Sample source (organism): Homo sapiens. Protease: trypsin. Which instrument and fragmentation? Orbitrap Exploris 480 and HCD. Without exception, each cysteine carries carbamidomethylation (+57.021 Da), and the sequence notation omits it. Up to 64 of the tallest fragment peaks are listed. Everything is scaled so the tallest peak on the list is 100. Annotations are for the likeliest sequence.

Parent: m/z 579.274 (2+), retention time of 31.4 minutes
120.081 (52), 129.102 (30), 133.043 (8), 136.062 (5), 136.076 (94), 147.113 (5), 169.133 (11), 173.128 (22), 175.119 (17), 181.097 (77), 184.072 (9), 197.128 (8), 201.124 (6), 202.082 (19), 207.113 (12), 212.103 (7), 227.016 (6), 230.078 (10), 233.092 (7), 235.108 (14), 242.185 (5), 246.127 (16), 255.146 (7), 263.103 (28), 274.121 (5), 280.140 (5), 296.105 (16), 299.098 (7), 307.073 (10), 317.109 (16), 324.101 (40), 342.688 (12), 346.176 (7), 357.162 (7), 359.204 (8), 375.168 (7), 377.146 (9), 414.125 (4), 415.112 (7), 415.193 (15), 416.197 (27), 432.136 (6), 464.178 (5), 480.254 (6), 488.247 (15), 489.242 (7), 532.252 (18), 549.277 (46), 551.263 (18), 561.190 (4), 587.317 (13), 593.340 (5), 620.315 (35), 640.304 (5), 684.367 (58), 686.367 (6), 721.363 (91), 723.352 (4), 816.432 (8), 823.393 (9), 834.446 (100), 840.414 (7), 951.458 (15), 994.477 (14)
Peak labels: {"y1": 175.119, "y4": 549.277, "y5": 620.315, "y6": 721.363, "y7": 834.446, "y8": 994.477, "b2": 324.101, "y4-NH3": 532.252, "y7-H2O": 816.432, "a2": 296.105, "int. PN": 212.103, "int. CL-CO": 246.127, "int. CL": 274.121, "int. CLT": 375.168, "immonium C(cam)": 133.043, "immonium Y": 136.076}
Best hit: YCLTAPNYR
Estimated probability: 0.99
Next best: none found
Chemical formula: C51H76N14O15S | Monoisotopic mass: 1156.5335 Da | Matched intensity: 45% | Bonds covered: 6 of 8